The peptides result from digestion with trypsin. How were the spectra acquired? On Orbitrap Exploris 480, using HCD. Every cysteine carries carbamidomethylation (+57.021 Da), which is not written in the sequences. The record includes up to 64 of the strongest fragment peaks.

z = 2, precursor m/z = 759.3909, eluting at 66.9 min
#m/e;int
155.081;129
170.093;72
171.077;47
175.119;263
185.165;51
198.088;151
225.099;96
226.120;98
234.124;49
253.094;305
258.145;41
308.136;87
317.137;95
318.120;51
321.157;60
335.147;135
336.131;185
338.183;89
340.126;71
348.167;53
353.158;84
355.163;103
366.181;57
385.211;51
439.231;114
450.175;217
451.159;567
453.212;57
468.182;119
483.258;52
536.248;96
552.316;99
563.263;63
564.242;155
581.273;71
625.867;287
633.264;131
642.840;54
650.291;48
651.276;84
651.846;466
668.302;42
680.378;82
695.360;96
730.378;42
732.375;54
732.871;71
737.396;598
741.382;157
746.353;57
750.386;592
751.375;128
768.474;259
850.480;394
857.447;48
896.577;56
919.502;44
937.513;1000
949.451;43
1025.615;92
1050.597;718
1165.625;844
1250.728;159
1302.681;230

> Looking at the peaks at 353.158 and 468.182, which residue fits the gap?
That is a gap of 115.024, so it matches aspartate (D) (residue mass 115.027).

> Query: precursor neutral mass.
1516.767 Da, calculated as (m/z − 1.00728) × 2.

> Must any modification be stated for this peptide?
Negative.

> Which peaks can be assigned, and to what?
y1 = 175.12, b2-H2O = 198.09, int SH = 225.10, int HD = 253.09, int SLG = 258.15, y2-NH3 = 321.16, b3-H2O = 335.15, b3-NH3 = 336.13, y2 = 338.18, int SHD = 340.13, b3 = 353.16, int HDL = 366.18, y3 = 439.23, b4-H2O = 450.18, b4-NH3 = 451.16, int SHDL = 453.21, b4 = 468.18, y4 = 552.32, b5-H2O = 563.26, b5-NH3 = 564.24, b5 = 581.27, y11-H2O^2 = 642.84, b6-H2O = 650.29, b6-NH3 = 651.28, y11^2 = 651.85, b6 = 668.30, y5 = 680.38, y12^2 = 695.36, y6 = 737.40, precursor-H2O^2 = 750.39, y7 = 850.48, y8-H2O = 919.50, y8 = 937.51, y9 = 1050.60, y10 = 1165.63, y11 = 1302.68

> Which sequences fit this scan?
QSHDLSLGQLTYR
Confidence in the match: 0.99

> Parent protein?
Salivary secreted peptide (101746461, A0A8R1TGY3), residues 19 to 31.